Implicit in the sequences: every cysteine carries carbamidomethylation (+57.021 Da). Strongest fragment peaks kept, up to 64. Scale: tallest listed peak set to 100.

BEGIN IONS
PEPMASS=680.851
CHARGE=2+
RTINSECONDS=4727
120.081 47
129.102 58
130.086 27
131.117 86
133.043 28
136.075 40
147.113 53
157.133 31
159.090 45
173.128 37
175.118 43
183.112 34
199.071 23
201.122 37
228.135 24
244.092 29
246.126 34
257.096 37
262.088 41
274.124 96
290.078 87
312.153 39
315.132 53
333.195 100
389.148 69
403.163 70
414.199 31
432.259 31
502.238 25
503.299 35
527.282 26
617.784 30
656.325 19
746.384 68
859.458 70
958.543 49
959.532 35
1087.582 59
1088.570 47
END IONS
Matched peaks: 147.113 is y1+, 333.195 is y2+, 432.259 is y3+, 503.299 is y4+, 746.384 is y6+, 859.458 is y7+, 958.543 is y8+, 1087.582 is y9+, 274.124 is b2+, 403.163 is b3+, 502.238 is b4+, 129.102 is y1-H2O+, 130.086 is y1-NH3+, 246.126 is a2+, 228.135 is internal IN, 244.092 is internal NE, 315.132 is internal NEA, 389.148 is internal CEV, 414.199 is internal NEAV, 133.043 is immonium C(cam), 159.090 is immonium W
Best hit: ICEVINEAVWK - secure
Formula: C61H97N15O18S; Residues the ladder does not order: I1-C2, N6-E7

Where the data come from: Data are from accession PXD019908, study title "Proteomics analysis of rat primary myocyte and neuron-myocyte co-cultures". The analysed material came from Rattus norvegicus. The sample: material: neonatal cardiomyocyte and sympathetic neuron co-culture cells; treatment: co-culture with sympathetic stellate neurons. Peptides were produced with trypsin as the protease. The measurements were made on Q Exactive.